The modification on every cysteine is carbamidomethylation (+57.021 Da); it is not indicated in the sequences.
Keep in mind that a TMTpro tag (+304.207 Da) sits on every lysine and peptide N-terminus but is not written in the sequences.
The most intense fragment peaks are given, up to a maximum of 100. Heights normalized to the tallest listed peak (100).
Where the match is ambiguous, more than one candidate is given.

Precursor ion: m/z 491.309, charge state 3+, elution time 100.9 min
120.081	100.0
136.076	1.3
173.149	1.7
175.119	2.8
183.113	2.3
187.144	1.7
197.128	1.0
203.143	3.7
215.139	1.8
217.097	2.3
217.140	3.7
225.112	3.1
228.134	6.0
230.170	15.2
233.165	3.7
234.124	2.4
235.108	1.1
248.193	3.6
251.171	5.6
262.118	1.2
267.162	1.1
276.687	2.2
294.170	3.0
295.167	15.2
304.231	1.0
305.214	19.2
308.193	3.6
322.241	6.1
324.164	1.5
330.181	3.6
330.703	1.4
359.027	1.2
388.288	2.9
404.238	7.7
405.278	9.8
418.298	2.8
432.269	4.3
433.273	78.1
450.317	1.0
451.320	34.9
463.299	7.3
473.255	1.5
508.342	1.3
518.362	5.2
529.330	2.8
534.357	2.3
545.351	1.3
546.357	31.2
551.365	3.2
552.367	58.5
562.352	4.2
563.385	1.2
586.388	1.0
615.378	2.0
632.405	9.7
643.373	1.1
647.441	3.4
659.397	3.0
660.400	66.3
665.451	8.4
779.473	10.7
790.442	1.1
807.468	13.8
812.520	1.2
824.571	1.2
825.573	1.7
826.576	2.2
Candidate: QLNFLTK, firm, 99%
Theoretical neutral mass: 1470.9055 Da | Explained intensity: 77% | Bonds covered: 6 of 6 | Protein match: Scaffold protein ILK (ILK, Q13418) | Residues: 192-198 | Organism: Homo sapiens | Stretches of unproven order: none
Annotated peaks: 120.081 imm F, 187.144 internal LT-CO, 197.128 internal LT-H2O, 215.139 internal LT, 228.134 internal LN, 234.124 internal NF-CO, 262.118 internal NF, 276.687 y(2)^2, 305.214 cleaved tag, 405.278 a(1), 433.273 b(1), 451.320 y(1), 518.362 a(2), 529.330 b(2)-NH3, 534.357 y(2)-H2O, 546.357 b(2), 552.367 y(2), 632.405 a(3), 643.373 b(3)-NH3, 647.441 y(3)-H2O, 660.400 b(3), 665.451 y(3), 779.473 a(4), 790.442 b(4)-NH3, 807.468 b(4), 812.520 y(4)

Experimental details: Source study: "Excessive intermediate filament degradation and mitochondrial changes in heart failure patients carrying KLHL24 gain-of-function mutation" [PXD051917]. The analysed material came from Homo sapiens. Proteins were digested with trypsin. The measurements used Orbitrap Exploris 480 as the mass spectrometer and HCD for fragmentation.